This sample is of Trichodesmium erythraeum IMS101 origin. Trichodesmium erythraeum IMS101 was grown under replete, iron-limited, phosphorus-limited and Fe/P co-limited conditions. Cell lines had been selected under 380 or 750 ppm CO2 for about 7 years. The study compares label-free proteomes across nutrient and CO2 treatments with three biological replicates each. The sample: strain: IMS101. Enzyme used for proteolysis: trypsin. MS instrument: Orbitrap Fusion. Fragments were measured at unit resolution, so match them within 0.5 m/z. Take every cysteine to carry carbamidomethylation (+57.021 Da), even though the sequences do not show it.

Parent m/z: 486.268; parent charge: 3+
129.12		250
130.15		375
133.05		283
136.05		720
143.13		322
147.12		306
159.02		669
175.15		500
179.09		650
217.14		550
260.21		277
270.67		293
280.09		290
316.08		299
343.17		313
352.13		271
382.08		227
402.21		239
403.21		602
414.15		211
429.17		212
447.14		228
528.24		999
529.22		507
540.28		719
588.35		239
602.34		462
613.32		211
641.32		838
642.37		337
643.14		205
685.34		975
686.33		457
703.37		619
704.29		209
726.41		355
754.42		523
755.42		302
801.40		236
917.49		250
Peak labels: {"y1": 175.15, "y3": 403.21, "y4": 540.28, "y4(2+)": 270.67, "y5": 703.37, "y5(2+)": 352.13, "b4": 528.24, "b5": 641.32, "b6": 754.42, "b7": 917.49, "imm(Y)": 136.05, "b5 iso1": 642.37, "y5 iso1": 704.29, "b6 iso1": 755.42}
Assignment: IREELIYHLDR
P(correct): 0.99
Modifications: none | Share of listed intensity explained: 43% | Bonds covered: 6 of 10 | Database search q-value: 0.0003